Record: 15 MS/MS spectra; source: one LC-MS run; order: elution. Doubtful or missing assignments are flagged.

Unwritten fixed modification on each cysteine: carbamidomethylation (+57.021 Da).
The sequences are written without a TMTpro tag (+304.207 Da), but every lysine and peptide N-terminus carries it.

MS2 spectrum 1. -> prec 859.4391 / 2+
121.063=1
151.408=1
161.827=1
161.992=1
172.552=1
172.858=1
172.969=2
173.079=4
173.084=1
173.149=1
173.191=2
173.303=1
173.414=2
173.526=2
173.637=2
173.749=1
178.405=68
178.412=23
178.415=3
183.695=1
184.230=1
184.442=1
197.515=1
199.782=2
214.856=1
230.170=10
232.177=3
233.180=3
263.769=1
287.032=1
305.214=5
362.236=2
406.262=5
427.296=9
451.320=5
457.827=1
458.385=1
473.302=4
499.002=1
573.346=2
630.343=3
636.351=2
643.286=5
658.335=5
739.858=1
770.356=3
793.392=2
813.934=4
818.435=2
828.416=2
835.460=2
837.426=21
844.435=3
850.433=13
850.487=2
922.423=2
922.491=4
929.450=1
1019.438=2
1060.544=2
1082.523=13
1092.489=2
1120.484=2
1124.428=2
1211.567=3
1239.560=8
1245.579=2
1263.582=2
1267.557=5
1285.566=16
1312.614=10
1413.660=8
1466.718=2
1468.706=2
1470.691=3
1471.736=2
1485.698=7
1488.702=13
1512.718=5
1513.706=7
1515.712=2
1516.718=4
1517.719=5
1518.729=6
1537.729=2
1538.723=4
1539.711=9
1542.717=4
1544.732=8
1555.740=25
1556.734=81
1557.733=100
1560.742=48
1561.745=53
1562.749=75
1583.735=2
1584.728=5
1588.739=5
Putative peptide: no peptide assigned
Neutral mass: 1716.864 Da

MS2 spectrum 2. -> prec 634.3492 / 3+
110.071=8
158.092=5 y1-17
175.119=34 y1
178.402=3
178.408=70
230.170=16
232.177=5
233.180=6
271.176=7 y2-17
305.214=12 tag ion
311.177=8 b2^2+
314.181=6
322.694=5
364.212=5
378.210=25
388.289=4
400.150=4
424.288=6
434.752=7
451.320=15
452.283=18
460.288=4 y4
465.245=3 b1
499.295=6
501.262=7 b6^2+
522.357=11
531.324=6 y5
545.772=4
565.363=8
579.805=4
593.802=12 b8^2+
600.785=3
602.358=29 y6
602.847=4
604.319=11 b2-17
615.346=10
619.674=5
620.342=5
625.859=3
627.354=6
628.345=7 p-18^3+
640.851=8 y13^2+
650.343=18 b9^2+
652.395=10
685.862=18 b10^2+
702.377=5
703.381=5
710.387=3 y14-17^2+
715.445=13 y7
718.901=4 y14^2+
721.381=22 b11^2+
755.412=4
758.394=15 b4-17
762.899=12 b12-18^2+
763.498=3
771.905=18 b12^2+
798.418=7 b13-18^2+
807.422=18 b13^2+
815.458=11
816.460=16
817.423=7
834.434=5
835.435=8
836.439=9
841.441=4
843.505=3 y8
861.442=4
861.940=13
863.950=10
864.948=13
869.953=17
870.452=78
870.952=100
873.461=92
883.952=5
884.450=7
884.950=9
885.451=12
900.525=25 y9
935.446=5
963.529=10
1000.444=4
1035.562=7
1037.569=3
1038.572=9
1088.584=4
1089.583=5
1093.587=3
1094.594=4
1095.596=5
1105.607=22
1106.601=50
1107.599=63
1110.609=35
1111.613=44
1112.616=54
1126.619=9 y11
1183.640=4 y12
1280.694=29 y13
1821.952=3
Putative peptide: CRPGPEGQLAATALR - 0.99
Formula: C74[13C]7H138N24[15N]2O24S; Protein's organism: Homo sapiens; Neutral mass: 1900.026 Da

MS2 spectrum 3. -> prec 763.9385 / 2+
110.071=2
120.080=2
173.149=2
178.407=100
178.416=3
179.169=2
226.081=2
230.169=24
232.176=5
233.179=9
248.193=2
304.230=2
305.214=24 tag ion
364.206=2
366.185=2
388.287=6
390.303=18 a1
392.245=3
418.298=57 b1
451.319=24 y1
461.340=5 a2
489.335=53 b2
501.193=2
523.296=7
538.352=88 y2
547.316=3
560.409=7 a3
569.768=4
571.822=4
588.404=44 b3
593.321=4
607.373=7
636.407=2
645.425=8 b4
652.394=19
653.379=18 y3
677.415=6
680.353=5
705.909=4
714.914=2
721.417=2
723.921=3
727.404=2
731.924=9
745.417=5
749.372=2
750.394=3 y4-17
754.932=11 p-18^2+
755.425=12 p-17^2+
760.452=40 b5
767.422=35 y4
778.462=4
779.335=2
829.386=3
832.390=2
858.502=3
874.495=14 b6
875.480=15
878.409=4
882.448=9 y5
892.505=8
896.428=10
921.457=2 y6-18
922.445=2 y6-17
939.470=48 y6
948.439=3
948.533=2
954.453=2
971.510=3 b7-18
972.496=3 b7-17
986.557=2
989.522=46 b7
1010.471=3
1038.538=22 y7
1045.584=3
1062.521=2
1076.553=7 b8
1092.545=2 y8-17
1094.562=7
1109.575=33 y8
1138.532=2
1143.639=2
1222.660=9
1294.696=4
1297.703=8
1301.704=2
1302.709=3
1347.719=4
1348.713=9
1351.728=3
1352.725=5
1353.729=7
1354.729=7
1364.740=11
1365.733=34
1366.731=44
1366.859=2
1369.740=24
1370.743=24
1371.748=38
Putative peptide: LAVGDNN(+0.98)SK - 0.95
Formula: C53[13C]14H113N13[15N]4O22; Protein's organism: Homo sapiens; Neutral mass: 1525.862 Da

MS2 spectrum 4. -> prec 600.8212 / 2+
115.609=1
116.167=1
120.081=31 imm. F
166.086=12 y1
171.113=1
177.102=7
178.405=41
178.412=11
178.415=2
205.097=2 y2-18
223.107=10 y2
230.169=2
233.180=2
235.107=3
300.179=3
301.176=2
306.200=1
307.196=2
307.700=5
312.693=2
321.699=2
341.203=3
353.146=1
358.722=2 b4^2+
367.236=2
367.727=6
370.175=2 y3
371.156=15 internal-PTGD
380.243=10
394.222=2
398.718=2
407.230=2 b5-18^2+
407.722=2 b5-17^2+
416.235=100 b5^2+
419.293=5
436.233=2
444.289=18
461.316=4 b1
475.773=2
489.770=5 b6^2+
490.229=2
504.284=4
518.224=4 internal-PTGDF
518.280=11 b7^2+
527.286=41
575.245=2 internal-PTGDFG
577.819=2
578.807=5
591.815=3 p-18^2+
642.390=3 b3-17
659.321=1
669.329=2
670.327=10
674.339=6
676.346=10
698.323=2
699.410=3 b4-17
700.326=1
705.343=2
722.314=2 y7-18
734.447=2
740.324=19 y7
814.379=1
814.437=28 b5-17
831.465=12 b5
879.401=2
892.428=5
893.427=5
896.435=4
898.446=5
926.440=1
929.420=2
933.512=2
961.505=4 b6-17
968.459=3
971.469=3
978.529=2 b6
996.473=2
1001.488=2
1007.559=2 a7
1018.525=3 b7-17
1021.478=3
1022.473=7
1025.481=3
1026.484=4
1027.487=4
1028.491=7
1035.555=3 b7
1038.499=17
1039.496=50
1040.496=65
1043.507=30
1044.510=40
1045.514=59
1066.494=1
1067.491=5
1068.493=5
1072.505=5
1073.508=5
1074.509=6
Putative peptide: RPTGDFGF - 0.95
Formula: C49[13C]7H82N12[15N]2O15; Protein's organism: Homo sapiens; Neutral mass: 1199.628 Da

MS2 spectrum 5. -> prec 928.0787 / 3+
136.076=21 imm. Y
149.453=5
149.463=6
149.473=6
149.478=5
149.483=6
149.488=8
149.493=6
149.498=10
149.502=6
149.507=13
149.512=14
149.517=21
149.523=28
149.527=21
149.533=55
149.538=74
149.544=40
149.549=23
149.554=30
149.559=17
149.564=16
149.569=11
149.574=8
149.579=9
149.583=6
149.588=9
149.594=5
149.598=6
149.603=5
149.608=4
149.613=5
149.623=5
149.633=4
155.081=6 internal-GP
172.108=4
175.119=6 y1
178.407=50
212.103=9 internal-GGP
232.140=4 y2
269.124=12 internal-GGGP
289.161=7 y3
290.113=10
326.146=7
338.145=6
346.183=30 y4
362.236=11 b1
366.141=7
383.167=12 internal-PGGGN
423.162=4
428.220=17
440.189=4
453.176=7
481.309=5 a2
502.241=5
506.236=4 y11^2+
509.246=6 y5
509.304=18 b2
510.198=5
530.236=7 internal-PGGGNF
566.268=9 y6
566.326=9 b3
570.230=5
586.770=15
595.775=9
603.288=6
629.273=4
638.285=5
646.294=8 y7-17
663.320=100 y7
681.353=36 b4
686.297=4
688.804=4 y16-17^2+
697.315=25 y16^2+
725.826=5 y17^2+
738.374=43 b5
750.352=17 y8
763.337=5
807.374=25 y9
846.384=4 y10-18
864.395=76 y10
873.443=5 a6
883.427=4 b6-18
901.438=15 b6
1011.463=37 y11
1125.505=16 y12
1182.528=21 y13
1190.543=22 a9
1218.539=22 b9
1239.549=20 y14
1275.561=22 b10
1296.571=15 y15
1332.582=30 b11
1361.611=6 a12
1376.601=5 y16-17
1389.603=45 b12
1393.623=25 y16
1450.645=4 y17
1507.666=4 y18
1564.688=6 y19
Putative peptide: GFGDGYN(-17.03)GYGGGPGGGNFGGSPGYGGGR - 0.70; something unlisted - 0.30
Neutral mass: 2781.214 Da

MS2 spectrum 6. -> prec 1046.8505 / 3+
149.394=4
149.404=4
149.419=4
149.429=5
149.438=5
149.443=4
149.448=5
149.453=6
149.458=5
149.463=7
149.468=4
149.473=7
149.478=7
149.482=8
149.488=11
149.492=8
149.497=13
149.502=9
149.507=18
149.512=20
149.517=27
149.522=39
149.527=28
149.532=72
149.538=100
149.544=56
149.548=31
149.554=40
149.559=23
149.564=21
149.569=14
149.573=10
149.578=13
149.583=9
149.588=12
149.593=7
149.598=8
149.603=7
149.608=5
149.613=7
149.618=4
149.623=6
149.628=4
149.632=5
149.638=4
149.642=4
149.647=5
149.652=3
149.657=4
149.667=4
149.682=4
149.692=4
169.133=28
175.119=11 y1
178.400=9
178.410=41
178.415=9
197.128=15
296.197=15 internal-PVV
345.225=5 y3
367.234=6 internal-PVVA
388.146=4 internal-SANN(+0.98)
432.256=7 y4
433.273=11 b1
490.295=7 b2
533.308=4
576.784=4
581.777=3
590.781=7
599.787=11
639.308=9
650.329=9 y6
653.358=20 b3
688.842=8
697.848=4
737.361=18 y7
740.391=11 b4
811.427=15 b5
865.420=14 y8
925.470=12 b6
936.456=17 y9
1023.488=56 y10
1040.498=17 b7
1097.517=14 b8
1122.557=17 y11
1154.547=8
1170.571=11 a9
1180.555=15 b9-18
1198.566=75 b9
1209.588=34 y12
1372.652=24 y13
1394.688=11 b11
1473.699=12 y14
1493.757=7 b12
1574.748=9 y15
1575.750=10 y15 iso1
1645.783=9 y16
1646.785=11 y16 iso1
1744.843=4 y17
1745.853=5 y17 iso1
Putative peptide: QGYSANN(+0.98)GTPVVATTYSVSAQSSMSGIR - 0.99
Formula: C126[13C]7H213N35[15N]2O48S; Protein's organism: Homo sapiens; Neutral mass: 3137.530 Da

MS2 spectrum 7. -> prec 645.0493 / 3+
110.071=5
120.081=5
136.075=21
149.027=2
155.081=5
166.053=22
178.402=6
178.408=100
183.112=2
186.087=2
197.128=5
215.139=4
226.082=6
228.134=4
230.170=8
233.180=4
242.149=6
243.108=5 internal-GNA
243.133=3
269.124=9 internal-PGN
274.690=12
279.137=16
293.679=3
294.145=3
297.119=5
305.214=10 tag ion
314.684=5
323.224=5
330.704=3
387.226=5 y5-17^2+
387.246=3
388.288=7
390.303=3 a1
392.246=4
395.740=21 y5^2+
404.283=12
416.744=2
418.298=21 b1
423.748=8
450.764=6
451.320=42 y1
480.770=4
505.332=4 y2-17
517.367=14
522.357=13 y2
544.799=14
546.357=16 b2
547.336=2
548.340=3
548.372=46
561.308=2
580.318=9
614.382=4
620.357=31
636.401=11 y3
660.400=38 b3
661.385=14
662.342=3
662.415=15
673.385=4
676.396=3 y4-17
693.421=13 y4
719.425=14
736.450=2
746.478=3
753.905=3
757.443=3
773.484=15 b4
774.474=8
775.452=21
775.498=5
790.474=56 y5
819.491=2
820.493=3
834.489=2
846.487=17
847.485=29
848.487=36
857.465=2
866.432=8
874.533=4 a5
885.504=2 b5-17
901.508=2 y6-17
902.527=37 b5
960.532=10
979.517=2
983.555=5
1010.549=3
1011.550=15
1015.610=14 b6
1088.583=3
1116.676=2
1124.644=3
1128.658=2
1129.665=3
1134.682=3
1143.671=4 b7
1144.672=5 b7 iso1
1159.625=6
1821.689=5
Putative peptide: LQNLQ(+0.98)LQPGNAK - 0.98
Formula: C73[13C]14H147N19[15N]4O25; Protein's organism: Homo sapiens; Neutral mass: 1932.126 Da

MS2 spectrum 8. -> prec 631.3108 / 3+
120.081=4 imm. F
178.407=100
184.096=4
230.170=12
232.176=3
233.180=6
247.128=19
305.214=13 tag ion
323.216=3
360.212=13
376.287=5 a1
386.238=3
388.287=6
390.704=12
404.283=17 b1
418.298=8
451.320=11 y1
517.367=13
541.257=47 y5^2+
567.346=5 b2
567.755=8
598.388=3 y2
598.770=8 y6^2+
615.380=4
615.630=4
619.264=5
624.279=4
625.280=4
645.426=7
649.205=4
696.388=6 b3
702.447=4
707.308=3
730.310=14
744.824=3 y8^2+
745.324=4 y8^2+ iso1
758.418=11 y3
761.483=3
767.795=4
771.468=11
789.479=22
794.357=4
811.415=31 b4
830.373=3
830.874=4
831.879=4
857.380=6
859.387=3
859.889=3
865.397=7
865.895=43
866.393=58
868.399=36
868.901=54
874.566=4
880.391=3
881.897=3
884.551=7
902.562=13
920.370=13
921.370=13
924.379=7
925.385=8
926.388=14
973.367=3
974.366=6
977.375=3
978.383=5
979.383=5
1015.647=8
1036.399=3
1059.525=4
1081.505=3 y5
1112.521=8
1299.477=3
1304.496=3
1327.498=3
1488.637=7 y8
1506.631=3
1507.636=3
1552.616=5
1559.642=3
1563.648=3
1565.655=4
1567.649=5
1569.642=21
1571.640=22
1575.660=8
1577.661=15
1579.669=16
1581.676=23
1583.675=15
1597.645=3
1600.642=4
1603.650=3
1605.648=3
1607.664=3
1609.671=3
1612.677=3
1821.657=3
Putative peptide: VYEDWDCFK, carrying a sodium ion in place of a proton (+21.982 Da) at an undetermined site - 0.90
Protein's organism: Homo sapiens; Neutral mass: 1890.911 Da

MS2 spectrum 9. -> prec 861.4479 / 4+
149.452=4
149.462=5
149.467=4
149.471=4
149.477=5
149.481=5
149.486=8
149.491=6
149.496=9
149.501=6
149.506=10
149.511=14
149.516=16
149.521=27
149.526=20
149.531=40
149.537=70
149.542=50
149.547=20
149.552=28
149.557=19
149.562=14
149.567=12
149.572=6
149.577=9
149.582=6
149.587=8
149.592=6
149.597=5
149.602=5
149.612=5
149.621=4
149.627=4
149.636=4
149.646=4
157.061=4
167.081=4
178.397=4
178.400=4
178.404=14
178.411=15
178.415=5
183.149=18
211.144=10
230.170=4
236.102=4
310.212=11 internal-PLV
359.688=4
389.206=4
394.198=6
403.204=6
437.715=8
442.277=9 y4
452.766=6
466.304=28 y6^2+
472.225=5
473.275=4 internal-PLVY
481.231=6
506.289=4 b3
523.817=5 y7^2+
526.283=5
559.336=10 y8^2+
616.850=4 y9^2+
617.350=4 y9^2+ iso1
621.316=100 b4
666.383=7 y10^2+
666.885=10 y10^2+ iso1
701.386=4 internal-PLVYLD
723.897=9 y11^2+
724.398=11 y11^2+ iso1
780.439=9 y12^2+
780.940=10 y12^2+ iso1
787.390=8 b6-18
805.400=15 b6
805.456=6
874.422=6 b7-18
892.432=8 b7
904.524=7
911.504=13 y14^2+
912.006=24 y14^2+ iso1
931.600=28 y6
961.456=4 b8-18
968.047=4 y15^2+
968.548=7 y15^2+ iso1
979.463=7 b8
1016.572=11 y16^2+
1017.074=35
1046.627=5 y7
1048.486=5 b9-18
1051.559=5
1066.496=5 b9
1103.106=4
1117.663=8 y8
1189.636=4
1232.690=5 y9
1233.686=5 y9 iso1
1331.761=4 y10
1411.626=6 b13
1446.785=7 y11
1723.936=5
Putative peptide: GSGDPSSSSSSGNPLVYLDVDAN(+0.98)GKPLGR - 0.99
Formula: C134[13C]14H238N36[15N]4O53; Protein's organism: Homo sapiens; Neutral mass: 3441.762 Da

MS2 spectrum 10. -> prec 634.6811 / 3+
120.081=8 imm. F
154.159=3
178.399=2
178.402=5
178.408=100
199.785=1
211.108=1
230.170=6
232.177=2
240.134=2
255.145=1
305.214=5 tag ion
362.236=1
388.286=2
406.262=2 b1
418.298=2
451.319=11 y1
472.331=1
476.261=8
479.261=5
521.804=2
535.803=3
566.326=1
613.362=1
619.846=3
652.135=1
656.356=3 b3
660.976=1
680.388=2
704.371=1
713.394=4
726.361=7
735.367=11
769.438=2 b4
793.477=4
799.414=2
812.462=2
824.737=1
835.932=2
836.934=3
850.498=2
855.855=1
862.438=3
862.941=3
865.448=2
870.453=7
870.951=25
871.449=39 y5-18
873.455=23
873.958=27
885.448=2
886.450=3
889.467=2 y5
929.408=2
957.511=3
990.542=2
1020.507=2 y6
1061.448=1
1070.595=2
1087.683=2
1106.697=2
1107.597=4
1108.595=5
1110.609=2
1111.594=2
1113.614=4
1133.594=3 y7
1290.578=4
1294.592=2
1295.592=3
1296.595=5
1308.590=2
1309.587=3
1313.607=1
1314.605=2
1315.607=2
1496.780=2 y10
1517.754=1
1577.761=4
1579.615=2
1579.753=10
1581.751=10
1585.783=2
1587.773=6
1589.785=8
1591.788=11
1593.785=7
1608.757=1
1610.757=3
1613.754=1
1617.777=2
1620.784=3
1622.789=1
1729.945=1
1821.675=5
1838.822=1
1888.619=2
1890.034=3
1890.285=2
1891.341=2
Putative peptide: TSYIIMFGPDK with a sodium ion in place of a proton (+21.982 Da) (unlocalised) - 0.30; something unlisted - 0.70
Neutral mass: 1901.021 Da

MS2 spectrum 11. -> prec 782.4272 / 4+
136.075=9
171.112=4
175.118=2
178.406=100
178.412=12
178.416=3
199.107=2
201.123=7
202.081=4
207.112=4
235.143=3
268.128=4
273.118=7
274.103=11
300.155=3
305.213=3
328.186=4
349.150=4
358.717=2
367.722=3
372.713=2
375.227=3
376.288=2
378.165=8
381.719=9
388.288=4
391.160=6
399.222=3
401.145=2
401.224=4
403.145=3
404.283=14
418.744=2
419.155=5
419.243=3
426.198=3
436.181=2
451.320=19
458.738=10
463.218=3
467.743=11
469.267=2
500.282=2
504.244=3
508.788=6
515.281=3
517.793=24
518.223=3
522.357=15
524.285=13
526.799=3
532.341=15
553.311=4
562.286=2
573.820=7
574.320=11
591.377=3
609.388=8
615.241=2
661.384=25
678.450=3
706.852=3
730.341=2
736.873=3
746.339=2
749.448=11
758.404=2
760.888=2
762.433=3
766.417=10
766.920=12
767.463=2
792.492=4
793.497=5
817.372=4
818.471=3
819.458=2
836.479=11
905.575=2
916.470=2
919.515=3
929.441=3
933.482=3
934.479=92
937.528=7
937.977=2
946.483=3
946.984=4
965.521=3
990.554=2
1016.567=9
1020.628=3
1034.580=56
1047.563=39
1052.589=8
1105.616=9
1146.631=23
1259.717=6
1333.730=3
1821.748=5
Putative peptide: no reliable match
Neutral mass: 3125.680 Da

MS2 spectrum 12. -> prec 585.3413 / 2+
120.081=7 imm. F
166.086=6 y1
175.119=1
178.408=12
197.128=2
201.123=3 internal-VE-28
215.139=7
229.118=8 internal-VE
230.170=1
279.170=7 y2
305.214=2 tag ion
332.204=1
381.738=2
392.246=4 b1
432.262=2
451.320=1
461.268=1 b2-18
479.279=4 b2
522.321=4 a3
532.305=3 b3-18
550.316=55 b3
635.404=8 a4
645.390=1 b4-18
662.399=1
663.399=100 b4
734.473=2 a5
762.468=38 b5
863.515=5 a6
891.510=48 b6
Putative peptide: SSAIVEIF - 0.99
Formula: C48[13C]7H89N9[15N]2O16; Protein's organism: Homo sapiens; Neutral mass: 1168.668 Da

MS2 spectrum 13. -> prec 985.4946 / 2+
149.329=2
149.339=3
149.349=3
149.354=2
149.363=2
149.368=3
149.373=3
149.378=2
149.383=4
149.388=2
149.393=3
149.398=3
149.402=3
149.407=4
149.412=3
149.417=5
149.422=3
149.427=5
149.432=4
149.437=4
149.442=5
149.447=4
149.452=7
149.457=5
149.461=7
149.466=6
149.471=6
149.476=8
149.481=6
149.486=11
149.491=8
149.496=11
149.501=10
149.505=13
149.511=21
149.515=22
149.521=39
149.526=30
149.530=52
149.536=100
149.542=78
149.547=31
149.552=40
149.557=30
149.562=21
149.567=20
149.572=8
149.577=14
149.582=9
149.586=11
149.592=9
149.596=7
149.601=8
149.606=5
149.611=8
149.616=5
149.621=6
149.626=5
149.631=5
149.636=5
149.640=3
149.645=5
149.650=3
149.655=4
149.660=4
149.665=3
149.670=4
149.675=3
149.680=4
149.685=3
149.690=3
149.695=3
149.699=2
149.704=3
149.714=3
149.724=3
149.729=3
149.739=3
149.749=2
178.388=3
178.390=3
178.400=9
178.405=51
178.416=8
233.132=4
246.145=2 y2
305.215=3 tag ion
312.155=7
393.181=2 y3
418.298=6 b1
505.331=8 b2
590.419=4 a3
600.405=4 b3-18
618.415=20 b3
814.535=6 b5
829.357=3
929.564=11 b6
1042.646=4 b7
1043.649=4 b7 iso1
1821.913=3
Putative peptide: ISIPVDISDSDMM(+15.99)LN - 0.70; ISIPVDISDSDM(+15.99)MLN - 0.05; something unlisted - 0.25
Neutral mass: 1968.975 Da

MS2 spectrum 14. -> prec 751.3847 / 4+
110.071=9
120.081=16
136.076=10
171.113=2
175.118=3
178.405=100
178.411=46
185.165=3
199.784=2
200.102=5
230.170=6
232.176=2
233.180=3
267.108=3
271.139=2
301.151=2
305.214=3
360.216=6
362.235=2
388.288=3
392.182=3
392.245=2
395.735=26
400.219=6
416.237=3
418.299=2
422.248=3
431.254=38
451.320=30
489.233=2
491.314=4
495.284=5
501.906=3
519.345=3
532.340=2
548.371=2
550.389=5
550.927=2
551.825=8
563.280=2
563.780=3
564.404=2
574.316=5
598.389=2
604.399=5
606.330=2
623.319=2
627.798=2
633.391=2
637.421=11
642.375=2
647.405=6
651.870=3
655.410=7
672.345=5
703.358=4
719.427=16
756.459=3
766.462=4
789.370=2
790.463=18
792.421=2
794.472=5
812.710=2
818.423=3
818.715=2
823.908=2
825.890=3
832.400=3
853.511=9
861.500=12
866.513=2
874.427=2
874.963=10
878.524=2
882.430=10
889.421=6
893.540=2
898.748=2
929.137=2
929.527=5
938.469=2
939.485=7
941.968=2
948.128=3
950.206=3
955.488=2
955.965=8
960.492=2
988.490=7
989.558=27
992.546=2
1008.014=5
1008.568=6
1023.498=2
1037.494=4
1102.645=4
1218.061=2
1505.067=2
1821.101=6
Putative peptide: no confident match
Neutral mass: 3001.510 Da

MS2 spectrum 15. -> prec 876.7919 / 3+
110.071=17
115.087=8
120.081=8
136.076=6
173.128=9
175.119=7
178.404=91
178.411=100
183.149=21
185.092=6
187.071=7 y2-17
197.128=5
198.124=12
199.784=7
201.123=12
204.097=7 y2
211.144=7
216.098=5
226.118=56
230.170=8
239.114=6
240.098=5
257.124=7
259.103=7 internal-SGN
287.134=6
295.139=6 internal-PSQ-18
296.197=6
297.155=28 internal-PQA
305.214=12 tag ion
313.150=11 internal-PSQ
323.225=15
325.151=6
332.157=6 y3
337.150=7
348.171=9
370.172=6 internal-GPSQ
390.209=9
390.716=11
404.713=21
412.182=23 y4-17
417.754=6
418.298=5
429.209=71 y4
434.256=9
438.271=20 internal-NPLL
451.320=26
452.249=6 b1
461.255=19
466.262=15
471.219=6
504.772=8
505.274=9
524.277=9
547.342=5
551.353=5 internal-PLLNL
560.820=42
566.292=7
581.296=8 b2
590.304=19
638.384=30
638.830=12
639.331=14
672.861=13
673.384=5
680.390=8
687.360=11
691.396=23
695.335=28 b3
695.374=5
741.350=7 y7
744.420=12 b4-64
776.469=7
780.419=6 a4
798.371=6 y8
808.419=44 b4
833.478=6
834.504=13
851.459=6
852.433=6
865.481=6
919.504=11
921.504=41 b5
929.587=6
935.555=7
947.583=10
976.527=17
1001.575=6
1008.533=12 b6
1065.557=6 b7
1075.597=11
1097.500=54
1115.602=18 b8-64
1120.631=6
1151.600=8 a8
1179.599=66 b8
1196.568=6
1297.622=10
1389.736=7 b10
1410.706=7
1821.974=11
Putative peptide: M(+15.99)ENILSGNPLLNLTGPSQPQAN - 0.99
Formula: C106[13C]7H187N29[15N]2O38S; Protein's organism: Homo sapiens; Neutral mass: 2627.354 Da

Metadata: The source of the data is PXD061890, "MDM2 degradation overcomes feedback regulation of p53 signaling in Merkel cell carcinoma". The specimen is from Homo sapiens. Digest: trypsin. Spectra from Orbitrap Fusion Lumos, fragmentation method HCD.